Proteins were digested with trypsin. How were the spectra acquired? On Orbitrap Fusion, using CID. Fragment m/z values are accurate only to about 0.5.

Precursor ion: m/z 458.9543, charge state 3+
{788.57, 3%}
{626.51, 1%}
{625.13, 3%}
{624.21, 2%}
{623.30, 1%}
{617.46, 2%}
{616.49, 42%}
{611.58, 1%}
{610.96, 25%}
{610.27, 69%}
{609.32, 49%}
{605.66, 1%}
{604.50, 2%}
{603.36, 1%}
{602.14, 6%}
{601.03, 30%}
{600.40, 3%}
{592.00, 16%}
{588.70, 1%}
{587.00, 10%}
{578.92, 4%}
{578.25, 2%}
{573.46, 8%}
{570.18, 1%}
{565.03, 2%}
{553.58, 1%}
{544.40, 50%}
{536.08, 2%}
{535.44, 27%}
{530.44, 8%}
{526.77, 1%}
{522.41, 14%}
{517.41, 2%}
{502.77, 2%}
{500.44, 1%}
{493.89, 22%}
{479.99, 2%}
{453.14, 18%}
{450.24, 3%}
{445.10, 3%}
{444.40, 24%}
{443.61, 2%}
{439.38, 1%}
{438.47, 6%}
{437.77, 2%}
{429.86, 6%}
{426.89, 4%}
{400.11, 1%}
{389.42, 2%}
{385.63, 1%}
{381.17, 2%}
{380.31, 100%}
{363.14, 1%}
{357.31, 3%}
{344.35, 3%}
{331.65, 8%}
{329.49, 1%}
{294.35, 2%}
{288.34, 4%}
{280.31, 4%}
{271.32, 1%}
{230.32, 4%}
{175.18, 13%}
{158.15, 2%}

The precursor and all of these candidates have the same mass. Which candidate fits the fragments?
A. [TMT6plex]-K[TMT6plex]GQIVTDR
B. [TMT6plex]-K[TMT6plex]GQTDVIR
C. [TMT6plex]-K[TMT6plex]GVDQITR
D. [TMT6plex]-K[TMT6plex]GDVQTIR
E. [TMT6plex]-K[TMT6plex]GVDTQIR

Answer D: [TMT6plex]-K[TMT6plex]GDVQTIR. b and y ions with a match: 7 for A, 10 for B, 9 for C, 13 for D and 10 for E.

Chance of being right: 99%
Identified fragments: 380.31 b(3)++, 544.40 b(6)++, 616.49 y(5) or a(2), 601.03 b(7)++, 535.44 b(6)-H2O++, 493.89 b(5)++, 453.14 p-H2O+++, 592.00 b(7)-H2O++, 175.18 y(1), 429.86 b(4)++, 288.34 y(2), 788.57 y(7), 517.41 y(4), 294.35 b(1)++, 158.15 y(1)-NH3